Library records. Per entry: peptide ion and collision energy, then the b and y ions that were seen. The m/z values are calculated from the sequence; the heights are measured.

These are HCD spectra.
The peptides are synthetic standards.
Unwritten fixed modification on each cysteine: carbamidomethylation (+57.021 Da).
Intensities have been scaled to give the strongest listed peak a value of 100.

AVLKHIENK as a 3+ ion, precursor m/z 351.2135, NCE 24
m/z 147.113 I 4 <y1+>
m/z 171.113 I 13 <b2+>
m/z 252.145 I 4 <y4++>
m/z 261.156 I 10 <y2+>
m/z 320.674 I 8 <y5++>
m/z 384.722 I 10 <y6++>
m/z 390.198 I 3 <y3+>
m/z 441.264 I 100 <y7++>
m/z 490.798 I 22 <y8++>
m/z 503.282 I 10 <y4+>
m/z 549.351 I 4 <b5+>
m/z 640.341 I 35 <y5+>
m/z 768.436 I 4 <y6+>

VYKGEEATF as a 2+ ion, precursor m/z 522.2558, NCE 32
m/z 166.086 I 100 <y1+>
m/z 263.139 I 9 <b2+>
m/z 267.134 I 42 <y2+>
m/z 353.674 I 2 <b6++>
m/z 389.193 I 2 <b7++>
m/z 391.234 I 1 <b3+>
m/z 439.716 I 3 <b8++>
m/z 448.255 I 2 <b4+>
m/z 577.298 I 6 <b5+>
m/z 706.341 I 14 <b6+>
m/z 777.378 I 30 <b7+>
m/z 781.373 I 25 <y7+>
m/z 878.425 I 17 <b8+>
m/z 944.436 I 15 <y8+>

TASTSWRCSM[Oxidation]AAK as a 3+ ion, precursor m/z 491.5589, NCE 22
m/z 145.097 I 18 <y3++>
m/z 147.113 I 1 <y1+>
m/z 173.092 I 21 <b2+>
m/z 260.124 I 1 <b3+>
m/z 513.236 I 1 <y8++>
m/z 556.752 I 4 <y9++>
m/z 607.276 I 7 <y10++>
m/z 650.792 I 100 <y11++>
m/z 686.311 I 14 <y12++>

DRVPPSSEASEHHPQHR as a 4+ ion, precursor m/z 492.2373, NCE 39
m/z 175.119 I 20 <y1+>
m/z 234.632 I 7 <b4++>
m/z 269.148 I 5 <y4++>
m/z 272.135 I 27 <b2+>
m/z 312.178 I 8 <y2+>
m/z 337.678 I 4 <y5++>
m/z 371.204 I 100 <b3+>
m/z 406.207 I 11 <y6++>
m/z 440.236 I 7 <y3+>
m/z 468.257 I 10 <b4+>
m/z 514.244 I 12 <y8++>
m/z 537.289 I 94 <y4+>
m/z 549.763 I 18 <y9++>
m/z 614.284 I 5 <y10++>
m/z 652.341 I 9 <b6+>
m/z 657.800 I 8 <y11++>
m/z 674.348 I 29 <y5+>
m/z 701.316 I 4 <y12++>
m/z 739.373 I 6 <b7+>
m/z 811.407 I 8 <y6+>
m/z 868.416 I 3 <b8+>
m/z 940.450 I 2 <y7+>
m/z 1027.482 I 3 <y8+>
m/z 1098.519 I 2 <y9+>

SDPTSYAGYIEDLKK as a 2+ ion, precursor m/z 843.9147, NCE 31
m/z 147.113 I 15 <y1+>
m/z 203.066 I 9 <b2+>
m/z 275.208 I 19 <y2+>
m/z 300.119 I 5 <b3+>
m/z 388.292 I 26 <y3+>
m/z 401.167 I 11 <b4+>
m/z 488.199 I 9 <b5+>
m/z 503.319 I 19 <y4+>
m/z 518.787 I 4 <y9++>
m/z 600.319 I 5 <y10++>
m/z 632.361 I 23 <y5+>
m/z 643.835 I 10 <y11++>
m/z 651.262 I 9 <b6+>
m/z 694.359 I 6 <y12++>
m/z 722.299 I 12 <b7+>
m/z 742.885 I 100 <y13++>
m/z 745.445 I 21 <y6+>
m/z 779.321 I 5 <b8+>
m/z 800.399 I 3 <y14++>
m/z 908.509 I 18 <y7+>
m/z 965.530 I 100 <y8+>
m/z 1036.567 I 91 <y9+>
m/z 1199.631 I 59 <y10+>
m/z 1286.663 I 72 <y11+>
m/z 1387.710 I 31 <y12+>
m/z 1484.763 I 7 <y13+>

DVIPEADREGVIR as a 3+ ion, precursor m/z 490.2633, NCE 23
m/z 175.119 I 1 <y1+>
m/z 215.103 I 21 <b2+>
m/z 288.203 I 1 <y2+>
m/z 328.187 I 6 <b3+>
m/z 387.271 I 1 <y3+>
m/z 422.735 I 1 <y7++>
m/z 425.239 I 1 <b4+>
m/z 444.293 I 1 <y4+>
m/z 458.254 I 2 <y8++>
m/z 522.775 I 2 <y9++>
m/z 554.282 I 1 <b5+>
m/z 571.302 I 100 <y10++>
m/z 591.293 I 1 <b11++>
m/z 627.844 I 22 <y11++>
m/z 677.378 I 1 <y12++>

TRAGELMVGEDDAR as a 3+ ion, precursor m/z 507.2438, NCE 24
m/z 175.119 I 1 <y1+>
m/z 246.156 I 9 <y2+>
m/z 303.130 I 1 <y5++>
m/z 314.674 I 3 <b6++>
m/z 331.641 I 3 <y6++>
m/z 361.183 I 4 <y3+>
m/z 380.195 I 9 <b7++>
m/z 381.175 I 14 <y7++>
m/z 429.729 I 4 <b8++>
m/z 446.695 I 1 <y8++>
m/z 458.239 I 1 <b9++>
m/z 476.210 I 12 <y4+>
m/z 515.257 I 8 <b5+>
m/z 605.253 I 14 <y5+>
m/z 628.341 I 44 <b6+>
m/z 662.274 I 100 <y6+>
m/z 759.382 I 73 <b7+>
m/z 761.342 I 35 <y7+>
m/z 858.450 I 7 <b8+>
m/z 892.383 I 3 <y8+>
m/z 915.472 I 2 <b9+>

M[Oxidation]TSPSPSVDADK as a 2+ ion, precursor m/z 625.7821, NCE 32
m/z 147.113 I 4 <y1+>
m/z 249.090 I 86 <b2+>
m/z 262.140 I 4 <y2+>
m/z 333.177 I 8 <y3+>
m/z 336.122 I 13 <b3+>
m/z 366.182 I 8 <y7++>
m/z 409.698 I 2 <y8++>
m/z 433.175 I 1 <b4+>
m/z 448.204 I 13 <y4+>
m/z 458.225 I 14 <y9++>
m/z 501.741 I 4 <y10++>
m/z 520.207 I 1 <b5+>
m/z 547.272 I 5 <y5+>
m/z 634.304 I 4 <y6+>
m/z 731.357 I 53 <y7+>
m/z 818.389 I 20 <y8+>
m/z 915.442 I 100 <y9+>
m/z 1002.474 I 37 <y10+>
m/z 1103.521 I 6 <y11+>

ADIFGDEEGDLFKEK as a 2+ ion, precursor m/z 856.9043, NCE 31
m/z 147.113 I 10 <y1+>
m/z 187.071 I 10 <b2+>
m/z 276.155 I 14 <y2+>
m/z 300.155 I 62 <b3+>
m/z 404.250 I 25 <y3+>
m/z 447.224 I 5 <b4+>
m/z 504.245 I 6 <b5+>
m/z 547.772 I 4 <y9++>
m/z 551.319 I 21 <y4+>
m/z 605.285 I 8 <y10++>
m/z 619.272 I 5 <b6+>
m/z 633.796 I 18 <y11++>
m/z 664.403 I 23 <y5+>
m/z 707.330 I 67 <y12++>
m/z 763.872 I 30 <y13++>
m/z 821.386 I 6 <y14++>
m/z 836.451 I 32 <y7+>
m/z 965.494 I 23 <y8+>
m/z 1094.536 I 21 <y9+>
m/z 1209.563 I 22 <y10+>
m/z 1266.585 I 100 <y11+>
m/z 1413.653 I 46 <y12+>

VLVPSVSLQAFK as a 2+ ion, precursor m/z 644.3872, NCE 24
m/z 147.113 I 8 <y1+>
m/z 213.160 I 98 <b2+>
m/z 312.228 I 31 <b3+>
m/z 365.218 I 3 <y3+>
m/z 488.777 I 87 <y9++>
m/z 538.311 I 32 <y10++>
m/z 693.393 I 6 <y6+>
m/z 792.461 I 3 <y7+>
m/z 879.493 I 7 <y8+>
m/z 976.546 I 100 <y9+>
m/z 1075.615 I 10 <y10+>

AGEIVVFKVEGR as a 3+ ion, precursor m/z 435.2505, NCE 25
m/z 129.066 I 19 <b2+>
m/z 175.119 I 1 <y1+>
m/z 230.629 I 1 <y4++>
m/z 232.140 I 7 <y2+>
m/z 258.108 I 18 <b3+>
m/z 294.677 I 5 <y5++>
m/z 361.183 I 6 <y3+>
m/z 368.211 I 17 <y6++>
m/z 371.193 I 3 <b4+>
m/z 417.745 I 29 <y7++>
m/z 460.251 I 14 <y4+>
m/z 467.279 I 52 <y8++>
m/z 470.261 I 2 <b5+>
m/z 523.821 I 44 <y9++>
m/z 569.329 I 1 <b6+>
m/z 588.343 I 49 <y10++>
m/z 588.346 I 49 <y5+>
m/z 616.854 I 100 <y11++>
m/z 735.415 I 23 <y6+>
m/z 834.483 I 14 <y7+>
m/z 933.552 I 5 <y8+>
m/z 1046.636 I 1 <y9+>

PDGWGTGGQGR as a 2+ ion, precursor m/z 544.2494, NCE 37
m/z 175.119 I 16 <y1+>
m/z 213.087 I 37 <b2+>
m/z 232.140 I 8 <y2+>
m/z 270.108 I 45 <b3+>
m/z 474.242 I 21 <y5+>
m/z 575.290 I 23 <y6+>
m/z 632.311 I 100 <y7+>
m/z 818.390 I 16 <y8+>
m/z 875.412 I 60 <y9+>
m/z 990.439 I 50 <y10+>